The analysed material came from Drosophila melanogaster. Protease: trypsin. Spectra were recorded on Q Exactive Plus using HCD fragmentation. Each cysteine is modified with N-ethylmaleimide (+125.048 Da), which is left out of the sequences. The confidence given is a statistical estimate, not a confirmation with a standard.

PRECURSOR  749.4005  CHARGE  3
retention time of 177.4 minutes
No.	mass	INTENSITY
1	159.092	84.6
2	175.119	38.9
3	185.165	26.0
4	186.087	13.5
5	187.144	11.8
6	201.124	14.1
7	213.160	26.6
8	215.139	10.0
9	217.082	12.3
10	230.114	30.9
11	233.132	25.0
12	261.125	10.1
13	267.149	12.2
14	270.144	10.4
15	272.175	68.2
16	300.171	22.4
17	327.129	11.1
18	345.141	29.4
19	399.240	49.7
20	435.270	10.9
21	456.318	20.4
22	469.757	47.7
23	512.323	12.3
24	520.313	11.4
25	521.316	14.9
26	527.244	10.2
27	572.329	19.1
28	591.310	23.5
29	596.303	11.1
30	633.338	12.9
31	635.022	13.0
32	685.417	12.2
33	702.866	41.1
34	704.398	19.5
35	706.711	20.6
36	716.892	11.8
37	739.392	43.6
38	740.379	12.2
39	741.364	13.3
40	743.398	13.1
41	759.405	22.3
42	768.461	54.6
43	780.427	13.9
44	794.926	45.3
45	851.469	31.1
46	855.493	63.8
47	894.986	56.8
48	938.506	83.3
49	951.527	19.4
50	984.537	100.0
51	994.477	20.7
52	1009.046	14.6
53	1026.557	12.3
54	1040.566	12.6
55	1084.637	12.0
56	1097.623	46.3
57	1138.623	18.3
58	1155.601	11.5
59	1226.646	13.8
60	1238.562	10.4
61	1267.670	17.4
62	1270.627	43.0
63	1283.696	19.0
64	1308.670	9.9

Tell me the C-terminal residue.
Arginine, written R.

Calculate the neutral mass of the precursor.
2245.180 Da, obtained as 3 × (m/z − 1.00728).

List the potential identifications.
{"GATDLSIALHESIPHLSSLER": "99%"}

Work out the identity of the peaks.
175.119 y1; 230.114 b3; 327.129 b4-18; 345.141 b4; 399.240 y3-18; 435.270 int(IALH); 469.757 y8(2+); 527.244 b6-18; 591.310 y5; 702.866 y12(2+); 704.398 y6; 706.711 y19(3+); 743.398 precursor-18(3+); 759.405 y13(2+); 794.926 y14(2+); 851.469 y15(2+); 894.986 y16(2+); 938.506 y8; 951.527 y17(2+); 1009.046 y18(2+); 1138.623 y10; 1267.670 y11; 1308.670 b13